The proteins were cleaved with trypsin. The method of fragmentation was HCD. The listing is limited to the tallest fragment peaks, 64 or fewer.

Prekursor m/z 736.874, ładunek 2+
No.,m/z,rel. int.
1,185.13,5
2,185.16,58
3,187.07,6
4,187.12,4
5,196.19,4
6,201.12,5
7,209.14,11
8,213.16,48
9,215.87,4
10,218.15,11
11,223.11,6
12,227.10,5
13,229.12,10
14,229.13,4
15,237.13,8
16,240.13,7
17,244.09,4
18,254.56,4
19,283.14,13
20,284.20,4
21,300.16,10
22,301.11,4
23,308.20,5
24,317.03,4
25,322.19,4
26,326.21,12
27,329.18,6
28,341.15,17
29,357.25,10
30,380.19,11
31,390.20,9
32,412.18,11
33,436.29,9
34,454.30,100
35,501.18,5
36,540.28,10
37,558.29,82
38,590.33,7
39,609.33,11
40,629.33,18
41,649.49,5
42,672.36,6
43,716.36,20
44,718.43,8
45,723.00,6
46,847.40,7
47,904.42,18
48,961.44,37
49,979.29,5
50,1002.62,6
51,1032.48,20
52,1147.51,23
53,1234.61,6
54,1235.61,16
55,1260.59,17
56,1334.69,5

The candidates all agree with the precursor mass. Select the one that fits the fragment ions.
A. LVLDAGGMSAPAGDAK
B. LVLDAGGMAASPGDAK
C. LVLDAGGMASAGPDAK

A

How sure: 99%
Peak assignments: 185.16 a2, 187.07 int DA, 201.12 y2-NH3, 213.16 b2, 218.15 y2, 229.12 int LD, 240.13 int APA, 244.09 int DAG, 300.16 int LDA, 301.11 int DAGG, 341.15 int PAGD, 390.20 y4, 412.18 int PAGDA, 540.28 y6-H2O, 558.29 y6, 629.33 y7, 716.36 y8, 847.40 y9, 904.42 y10, 961.44 y11, 1032.48 y12, 1147.51 y13, 1260.59 y14